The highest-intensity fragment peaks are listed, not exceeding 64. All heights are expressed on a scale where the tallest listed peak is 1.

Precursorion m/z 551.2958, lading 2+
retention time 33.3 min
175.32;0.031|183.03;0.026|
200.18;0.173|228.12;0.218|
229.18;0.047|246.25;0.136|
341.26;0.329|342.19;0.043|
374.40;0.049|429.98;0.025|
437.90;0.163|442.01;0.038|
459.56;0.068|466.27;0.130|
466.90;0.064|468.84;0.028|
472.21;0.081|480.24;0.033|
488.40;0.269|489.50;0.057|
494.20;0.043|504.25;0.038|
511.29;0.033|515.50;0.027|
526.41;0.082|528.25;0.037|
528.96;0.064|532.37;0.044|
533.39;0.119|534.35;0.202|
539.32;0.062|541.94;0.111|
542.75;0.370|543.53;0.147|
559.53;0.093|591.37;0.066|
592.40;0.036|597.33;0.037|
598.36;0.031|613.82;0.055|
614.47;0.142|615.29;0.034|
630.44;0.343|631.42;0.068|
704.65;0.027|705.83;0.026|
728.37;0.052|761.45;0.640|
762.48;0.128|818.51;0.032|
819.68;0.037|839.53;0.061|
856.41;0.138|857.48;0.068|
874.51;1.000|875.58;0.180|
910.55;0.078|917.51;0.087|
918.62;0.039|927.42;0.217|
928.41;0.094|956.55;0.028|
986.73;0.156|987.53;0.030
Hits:
#1 NIIMAANQAR [99%]
Mods: none | Molecular formula: C45H80N16O14S | Theoretical neutral mass: 1100.5761 Da | Precursor mass error: +0.9 ppm | Intensity explained: 71% | Cleavages seen: 8 of 9 | Protein: DhaL domain-containing protein (SAMN02745229_02239, A0A1M5ZGR2) | Protein positions: 454-463 | Taxon: Butyrivibrio fibrisolvens | Neutral mass: 1100.577 Da | Order taken from the database: N1-I2
Fragment annotation: 175.32 -> y1 | 200.18 -> a2 | 228.12 -> b2 | 246.25 -> y2 | 341.26 -> b3 | 374.40 -> y3 | 437.90 -> y8^2+ | 472.21 -> b4 | 488.40 -> y4 | 489.50 -> y4 13C | 526.41 -> b5-NH3 | 542.75 -> p-H2O^2+ | 559.53 -> y5 | 597.33 -> b6-NH3 | 614.47 -> b6 | 615.29 -> b6 13C | 630.44 -> y6 | 631.42 -> y6 13C | 728.37 -> b7 | 761.45 -> y7 | 762.48 -> y7 13C | 839.53 -> b8-NH3 | 856.41 -> b8 | 874.51 -> y8 | 875.58 -> y8 13C | 910.55 -> b9-NH3 | 927.42 -> b9 | 928.41 -> b9 13C

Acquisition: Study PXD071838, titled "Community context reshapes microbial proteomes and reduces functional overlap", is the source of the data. Protease: trypsin. Tandem mass spectra were obtained by CID. Fragment tolerance: 0.5 m/z.